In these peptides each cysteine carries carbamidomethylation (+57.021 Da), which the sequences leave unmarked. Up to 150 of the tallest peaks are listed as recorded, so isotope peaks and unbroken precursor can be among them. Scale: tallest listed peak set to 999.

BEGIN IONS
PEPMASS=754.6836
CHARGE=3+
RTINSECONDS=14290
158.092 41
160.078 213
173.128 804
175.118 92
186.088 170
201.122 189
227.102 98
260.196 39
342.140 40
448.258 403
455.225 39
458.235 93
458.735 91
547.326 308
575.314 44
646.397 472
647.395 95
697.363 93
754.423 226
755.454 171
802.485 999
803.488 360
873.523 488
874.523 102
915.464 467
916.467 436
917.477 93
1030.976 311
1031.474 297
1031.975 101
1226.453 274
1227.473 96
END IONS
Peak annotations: 158.092 a2; 173.128 int SI-CO; 186.088 b2; 201.122 int SI; 260.196 y2; 342.140 b4-H2O; 448.258 y4; 455.225 b5-H2O; 547.326 y5; 646.397 y6; 647.395 y6 13C; 802.485 y8; 803.488 y8 13C; 873.523 y9; 874.523 y9 13C; 1226.453 b11
Ranked matches:
1. NASSINYDMDDYAGVVVGMLK [fairly confident]
PTMs: none | Formula: C97H152N24O34S2 | Error: -2.4 ppm | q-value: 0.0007 | From protein: Biosynthetic arginine decarboxylase (speA, Q88QC7) | Position in protein: 307-327 | Taxon: Pseudomonas putida | Observed mass: 2261.029 Da | Order not fixed by the main ion series: N1-A2, S3-D11, G14-V15, G18-M19, L20-K21

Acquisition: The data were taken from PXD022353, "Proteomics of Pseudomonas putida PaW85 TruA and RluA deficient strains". The sample was prepared from Pseudomonas putida KT2440. Recorded for this sample: strain: PaW85 (KT2440 isogenic); material: whole cells; genotype: wild type; medium: M9 glucose + casamino acids; time: mid-log phase. The digestion used trypsin. Measurements were performed with LTQ Orbitrap XL as the instrument.